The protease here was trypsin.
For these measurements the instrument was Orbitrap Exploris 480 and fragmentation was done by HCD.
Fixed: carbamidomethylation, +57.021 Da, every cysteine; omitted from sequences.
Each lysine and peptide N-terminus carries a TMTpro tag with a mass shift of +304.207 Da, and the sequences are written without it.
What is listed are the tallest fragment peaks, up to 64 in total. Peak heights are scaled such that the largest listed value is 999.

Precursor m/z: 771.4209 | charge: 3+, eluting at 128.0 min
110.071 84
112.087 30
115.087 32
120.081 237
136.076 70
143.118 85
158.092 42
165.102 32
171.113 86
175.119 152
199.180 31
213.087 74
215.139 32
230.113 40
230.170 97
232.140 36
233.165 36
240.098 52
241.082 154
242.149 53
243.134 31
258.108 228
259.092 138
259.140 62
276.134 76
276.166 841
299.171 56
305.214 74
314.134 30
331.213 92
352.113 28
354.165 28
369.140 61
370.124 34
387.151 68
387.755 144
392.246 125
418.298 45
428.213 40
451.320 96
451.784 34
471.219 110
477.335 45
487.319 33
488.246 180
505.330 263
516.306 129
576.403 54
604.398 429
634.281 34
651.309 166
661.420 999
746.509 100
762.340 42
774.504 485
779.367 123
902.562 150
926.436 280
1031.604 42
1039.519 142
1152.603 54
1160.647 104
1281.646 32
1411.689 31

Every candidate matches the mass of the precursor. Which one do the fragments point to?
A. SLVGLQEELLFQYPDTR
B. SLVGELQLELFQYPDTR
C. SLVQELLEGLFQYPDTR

Answer: A
Counting the matched b and y ions gives 17 for A, 13 for B and 10 for C.

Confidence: 0.99
Annotated peaks: 175.119 y1, 276.166 y2, 488.246 y4, 651.309 y5, 779.367 y6, 926.436 y7, 1039.519 y8, 1152.603 y9, 1281.646 y10, 392.246 b1, 505.330 b2, 604.398 b3, 661.420 b4, 774.504 b5, 902.562 b6, 1031.604 b7, 1160.647 b8, 158.092 y1-17, 259.140 y2-17, 471.219 y4-17, 634.281 y5-17, 762.340 y6-17, 487.319 b2-18, 477.335 a2, 576.403 a3, 746.509 a5, 143.118 int GL-28, 171.113 int GL, 213.087 int PD, 215.139 int EL-28, 230.113 int QE-28, 240.098 int QE-18, 241.082 int EE-18, 242.149 int LQ, 243.134 int EL, 258.108 int QE, 259.092 int EE, 276.134 int FQ, 299.171 int GLQ, 314.134 int PDT, 369.140 int QEE-18, 387.151 int QEE, 428.213 int GLQE, 112.087 Imm-R-17, 120.081 Imm-F, 136.076 Imm-Y, 305.214 intact tag